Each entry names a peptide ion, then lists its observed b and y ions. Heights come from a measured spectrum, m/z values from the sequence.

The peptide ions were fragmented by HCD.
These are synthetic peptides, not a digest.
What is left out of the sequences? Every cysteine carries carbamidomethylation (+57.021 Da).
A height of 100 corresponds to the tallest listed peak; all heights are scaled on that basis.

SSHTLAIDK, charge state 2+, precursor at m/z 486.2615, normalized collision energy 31
147.113/84 = y1
175.071/14 = b2
262.140/54 = y2
312.130/18 = b3
375.224/14 = y3
399.229/100 = y7++
413.178/18 = b4
442.745/25 = y8++
446.261/11 = y4
526.262/21 = b5
559.345/26 = y5
597.299/47 = b6
660.393/53 = y6
797.452/16 = y7
825.410/11 = b8

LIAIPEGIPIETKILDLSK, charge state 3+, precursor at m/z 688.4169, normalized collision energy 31
147.113/3 = y1
227.175/63 = b2
234.145/6 = y2
298.213/100 = b3
347.229/7 = y3
411.297/7 = b4
462.256/3 = y4
575.340/3 = y5
628.877/24 = y11++
685.419/2 = y12++
688.424/8 = y6
713.929/7 = y13++
778.451/4 = y14++
816.519/2 = y7
826.977/96 = y15++
883.519/7 = y16++
917.567/4 = y8
919.038/6 = y17++
1046.609/5 = y9
1159.693/2 = y10
1256.746/85 = y11
1426.852/4 = y13
1555.894/1 = y14
1652.947/1 = y15

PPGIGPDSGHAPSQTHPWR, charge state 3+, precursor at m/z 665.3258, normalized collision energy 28
175.119/7 = y1
458.220/93 = b10++
493.738/73 = b11++
504.754/80 = y8++
540.273/33 = y9++
595.310/7 = y4
634.320/20 = b7
680.829/20 = y12++
696.358/7 = y5
768.863/13 = b16++
778.373/13 = b9
786.869/13 = y14++
815.379/20 = y15++
900.432/13 = y17++
911.448/13 = y7
915.432/20 = b10
948.959/20 = y18++
986.469/33 = b11
1008.501/100 = y8
1079.538/13 = y9

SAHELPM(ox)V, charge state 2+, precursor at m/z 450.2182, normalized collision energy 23
118.086/23 = y1
265.122/11 = y2
296.135/4 = b3
318.161/100 = b6++
362.174/37 = y3
391.679/97 = b7++
425.178/15 = b4
538.262/54 = b5
635.315/13 = b6
782.350/48 = b7

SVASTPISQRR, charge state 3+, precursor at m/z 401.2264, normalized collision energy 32
175.119/12 = y1
187.108/14 = b2
378.727/24 = y6++
429.251/8 = y7++
472.767/17 = y8++
508.286/100 = y9++
546.311/3 = y4
557.820/2 = y10++
659.395/2 = y5
756.448/8 = y6

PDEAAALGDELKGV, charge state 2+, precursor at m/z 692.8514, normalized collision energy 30
175.108/7 = y2
213.087/82 = b2
303.203/71 = y3
342.130/100 = b3
413.167/85 = b4
416.287/22 = y4
484.204/54 = b5
545.329/14 = y5
555.241/65 = b6
634.312/10 = b13++
660.356/8 = y6
668.325/28 = b7
717.378/64 = y7
725.346/5 = b8
830.462/42 = y8
840.373/10 = b9
901.499/48 = y9
969.416/18 = b10
972.536/40 = y10
1043.573/22 = y11
1082.500/12 = b11
1172.616/19 = y12
1210.595/1 = b12
1287.643/20 = y13

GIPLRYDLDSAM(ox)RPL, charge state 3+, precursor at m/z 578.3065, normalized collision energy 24
171.113/15 = b2
229.155/3 = y2
302.168/3 = y5++
345.684/7 = y6++
385.256/3 = y3
403.197/3 = y7++
522.280/29 = b9++
532.291/12 = y4
603.328/7 = y5
676.835/3 = y11++
690.360/9 = y6
733.377/4 = y12++
781.903/100 = y13++
805.387/4 = y7
815.441/1 = b7

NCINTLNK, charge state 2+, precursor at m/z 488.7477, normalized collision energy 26
147.113/10 = y1
261.156/25 = y2
275.081/58 = b2
374.240/10 = y3
388.165/14 = b3
431.726/19 = y7++
475.287/15 = y4
502.208/2 = b4
589.330/82 = y5
603.255/3 = b5
702.414/100 = y6
716.340/1 = b6
862.445/11 = y7